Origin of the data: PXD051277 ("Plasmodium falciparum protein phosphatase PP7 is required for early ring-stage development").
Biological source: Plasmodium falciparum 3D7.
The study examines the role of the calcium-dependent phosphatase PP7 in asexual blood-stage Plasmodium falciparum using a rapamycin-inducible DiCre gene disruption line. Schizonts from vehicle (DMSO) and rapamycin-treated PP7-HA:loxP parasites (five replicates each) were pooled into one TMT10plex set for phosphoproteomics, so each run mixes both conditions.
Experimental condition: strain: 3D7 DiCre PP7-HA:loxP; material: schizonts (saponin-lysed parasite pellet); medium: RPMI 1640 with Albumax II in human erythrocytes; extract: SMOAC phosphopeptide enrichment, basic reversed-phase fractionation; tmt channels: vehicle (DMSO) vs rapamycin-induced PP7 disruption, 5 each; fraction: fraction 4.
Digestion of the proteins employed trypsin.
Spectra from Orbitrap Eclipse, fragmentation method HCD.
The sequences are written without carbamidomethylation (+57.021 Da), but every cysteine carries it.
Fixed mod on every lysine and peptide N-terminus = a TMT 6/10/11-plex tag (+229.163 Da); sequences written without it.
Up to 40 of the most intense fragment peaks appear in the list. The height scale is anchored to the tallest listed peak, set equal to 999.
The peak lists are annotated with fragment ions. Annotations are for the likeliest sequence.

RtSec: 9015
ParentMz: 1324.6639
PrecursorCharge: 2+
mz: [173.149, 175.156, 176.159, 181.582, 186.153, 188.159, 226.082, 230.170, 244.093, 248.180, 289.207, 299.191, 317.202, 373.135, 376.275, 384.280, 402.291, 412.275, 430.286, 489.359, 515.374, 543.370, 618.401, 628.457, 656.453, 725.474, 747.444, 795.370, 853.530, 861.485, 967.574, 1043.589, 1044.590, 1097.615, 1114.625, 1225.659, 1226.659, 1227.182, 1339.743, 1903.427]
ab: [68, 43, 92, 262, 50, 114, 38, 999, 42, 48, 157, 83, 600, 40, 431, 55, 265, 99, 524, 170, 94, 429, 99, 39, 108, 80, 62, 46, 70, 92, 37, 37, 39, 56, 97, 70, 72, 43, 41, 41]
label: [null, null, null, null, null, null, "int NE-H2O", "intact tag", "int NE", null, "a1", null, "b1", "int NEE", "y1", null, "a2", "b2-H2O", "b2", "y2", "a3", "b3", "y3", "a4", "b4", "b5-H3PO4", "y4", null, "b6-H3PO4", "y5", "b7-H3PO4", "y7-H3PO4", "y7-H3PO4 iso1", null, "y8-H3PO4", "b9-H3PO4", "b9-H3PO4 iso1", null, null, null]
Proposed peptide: SILIS[Phospho]QNEEIAS[Phospho]LNEELK 99%
Modified residues: phosphorylation on S5 and phosphorylation on S12
Elemental formula: C103[13C]8H190N24[15N]2O43P2
Calculated mass: 2647.3164 Da
Mass error: -1.2 ppm
Intensity explained: 82%
Backbone bonds with an ion: 9 of 17
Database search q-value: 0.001
Species: Plasmodium falciparum
Order taken from the database: S5-L13